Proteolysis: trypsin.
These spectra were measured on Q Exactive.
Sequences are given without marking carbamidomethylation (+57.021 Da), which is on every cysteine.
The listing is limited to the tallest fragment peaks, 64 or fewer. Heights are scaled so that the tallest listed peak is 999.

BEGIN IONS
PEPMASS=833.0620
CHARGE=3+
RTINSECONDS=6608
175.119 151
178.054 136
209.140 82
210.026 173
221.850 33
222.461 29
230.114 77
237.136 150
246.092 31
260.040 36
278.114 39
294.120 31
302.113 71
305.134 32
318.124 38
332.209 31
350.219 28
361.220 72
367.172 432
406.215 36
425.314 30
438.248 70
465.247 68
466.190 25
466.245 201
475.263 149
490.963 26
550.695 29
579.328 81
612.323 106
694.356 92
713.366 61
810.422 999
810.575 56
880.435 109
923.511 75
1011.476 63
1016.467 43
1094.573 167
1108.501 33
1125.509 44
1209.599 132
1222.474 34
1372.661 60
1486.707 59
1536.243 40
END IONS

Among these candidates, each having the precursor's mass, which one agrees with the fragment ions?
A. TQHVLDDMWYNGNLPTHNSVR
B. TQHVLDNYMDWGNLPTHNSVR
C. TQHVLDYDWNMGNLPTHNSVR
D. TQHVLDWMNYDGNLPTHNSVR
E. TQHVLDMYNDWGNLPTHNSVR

Best fit: D
Matches (b and y ions) = 14 for A, 14 for B, 14 for C, 20 for D and 14 for E.

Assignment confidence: very strong, 99%
Peak annotations: y1 175.119; int HV-CO 209.140; b2 230.114; int HV 237.136; int MN 246.092; int NY 278.114; int DW 302.113; int HVL 350.219; y3 361.220; b3 367.172; a4 438.248; int HVLD 465.247; b4 466.245; y4 475.263; b5 579.328; y5 612.323; b6 694.356; y6 713.366; y7 810.422; b7 880.435; y8 923.511; b8 1011.476; y17^2 1016.467; y10 1094.573; b9-NH3 1108.501; b9 1125.509; y11 1209.599; y12 1372.661; y13 1486.707